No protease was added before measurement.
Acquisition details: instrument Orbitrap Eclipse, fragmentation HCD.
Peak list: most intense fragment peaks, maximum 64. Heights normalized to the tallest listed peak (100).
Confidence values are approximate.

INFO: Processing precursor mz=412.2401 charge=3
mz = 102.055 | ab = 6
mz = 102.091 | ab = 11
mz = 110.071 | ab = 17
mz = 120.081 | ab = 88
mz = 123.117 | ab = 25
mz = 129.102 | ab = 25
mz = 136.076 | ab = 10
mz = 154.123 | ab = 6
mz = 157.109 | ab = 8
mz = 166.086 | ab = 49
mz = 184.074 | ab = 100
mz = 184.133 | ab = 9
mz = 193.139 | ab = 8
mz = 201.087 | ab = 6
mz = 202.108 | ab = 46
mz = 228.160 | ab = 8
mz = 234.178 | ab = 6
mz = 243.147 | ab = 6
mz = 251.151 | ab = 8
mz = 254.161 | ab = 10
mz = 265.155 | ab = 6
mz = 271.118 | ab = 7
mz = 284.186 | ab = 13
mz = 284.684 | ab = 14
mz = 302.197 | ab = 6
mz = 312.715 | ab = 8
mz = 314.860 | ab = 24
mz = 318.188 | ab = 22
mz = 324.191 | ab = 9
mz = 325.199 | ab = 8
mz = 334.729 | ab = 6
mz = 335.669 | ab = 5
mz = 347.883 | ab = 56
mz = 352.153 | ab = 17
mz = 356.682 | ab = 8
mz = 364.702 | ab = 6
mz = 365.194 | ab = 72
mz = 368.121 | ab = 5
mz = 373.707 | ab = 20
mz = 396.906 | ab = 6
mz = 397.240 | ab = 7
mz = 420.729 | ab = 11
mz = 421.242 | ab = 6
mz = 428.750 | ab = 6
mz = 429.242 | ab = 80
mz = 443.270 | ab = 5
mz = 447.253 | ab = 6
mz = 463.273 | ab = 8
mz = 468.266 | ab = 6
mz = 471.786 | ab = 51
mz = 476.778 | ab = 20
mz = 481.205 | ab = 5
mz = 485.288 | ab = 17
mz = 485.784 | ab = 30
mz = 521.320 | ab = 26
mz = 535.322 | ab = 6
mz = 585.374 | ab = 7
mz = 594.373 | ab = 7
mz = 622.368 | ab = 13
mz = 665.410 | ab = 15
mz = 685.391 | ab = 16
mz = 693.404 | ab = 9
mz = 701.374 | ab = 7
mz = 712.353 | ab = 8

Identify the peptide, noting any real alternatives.
RPGRFDKLVF, 0.99

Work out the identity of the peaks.
120.081 is imm F, 166.086 is y1, 254.161 is b2, 265.155 is y2, 356.682 is b6-NH3++, 365.194 is b6++, 420.729 is b7-NH3++, 429.242 is b7++, 476.778 is b8-H2O++, 485.784 is b8++, 535.322 is b9++, 701.374 is PGRFDK internal, 712.353 is b6-NH3

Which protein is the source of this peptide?
Peroxisomal ATPase PEX6 (PEX6, Q13608), residues 860 to 869.

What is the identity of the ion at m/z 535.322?
The peak at m/z 535.322 is assigned to b9++, which represents the first 9 residues (RPGRFDKLV), charge 2+.